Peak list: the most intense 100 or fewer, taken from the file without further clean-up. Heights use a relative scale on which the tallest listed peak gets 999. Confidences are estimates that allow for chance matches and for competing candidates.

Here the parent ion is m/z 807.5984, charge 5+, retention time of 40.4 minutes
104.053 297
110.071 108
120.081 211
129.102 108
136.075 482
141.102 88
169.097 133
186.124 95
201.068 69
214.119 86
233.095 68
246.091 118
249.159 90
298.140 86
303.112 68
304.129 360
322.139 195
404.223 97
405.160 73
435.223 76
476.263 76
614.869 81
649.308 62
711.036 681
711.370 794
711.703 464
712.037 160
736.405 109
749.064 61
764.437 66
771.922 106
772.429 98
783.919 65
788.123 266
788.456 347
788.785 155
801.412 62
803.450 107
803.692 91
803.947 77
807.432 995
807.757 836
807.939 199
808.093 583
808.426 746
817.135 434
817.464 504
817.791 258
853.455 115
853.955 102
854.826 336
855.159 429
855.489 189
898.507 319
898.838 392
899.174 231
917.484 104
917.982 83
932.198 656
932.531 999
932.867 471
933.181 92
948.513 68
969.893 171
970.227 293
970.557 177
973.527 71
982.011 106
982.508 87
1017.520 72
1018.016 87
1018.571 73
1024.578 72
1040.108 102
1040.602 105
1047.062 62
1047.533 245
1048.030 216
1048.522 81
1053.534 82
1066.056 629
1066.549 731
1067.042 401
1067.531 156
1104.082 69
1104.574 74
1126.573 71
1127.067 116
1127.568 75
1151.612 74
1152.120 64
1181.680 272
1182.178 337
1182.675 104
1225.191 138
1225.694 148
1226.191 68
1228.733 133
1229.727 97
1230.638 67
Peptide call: MNGFNVLHPMGWDSFGLPAEQYAIKTGQHPSVTTFR (prob. 90%)
Modified residues: none; Explained intensity: 30%; Bonds covered: 11 of 35; Protein's organism: Akkermansia muciniphila; Precursor neutral mass: 4032.956 Da; Order taken from the database: M1-N2, F4-L17, I24-K25, T26-H29, P30-R36
Interpreted peaks:
711.370,y19+++ isotope
1066.549,y19++ isotope
711.036,y19+++
1066.056,y19++
136.075,imm. Y
711.703,y19+++ 2nd isotope
1067.042,y19++ 2nd isotope
104.053,imm. M
120.081,imm. F
712.037,y19+++ 3rd isotope
246.091,b2
853.455,y15++
736.405,y13++
110.071,imm. H
982.011,y17++
771.922,y14++
917.484,y16++
853.955,y15++ isotope
772.429,y14++ isotope
404.223,y7++
1018.016,y18++ isotope
982.508,y17++ isotope
298.140,internal PAE
917.982,y16++ isotope
1017.520,y18++
303.112,b3
1230.638,y11

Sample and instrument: Species sampled: Akkermansia muciniphila ATCC BAA-835. Recorded for this sample: strain: MucT (ATCC BAA-835); material: cells; medium: basal medium; treatment: vehicle control; time: 21 h. For digestion, trypsin was used. Instrument used: Orbitrap Exploris 480. Fragmentation used: HCD.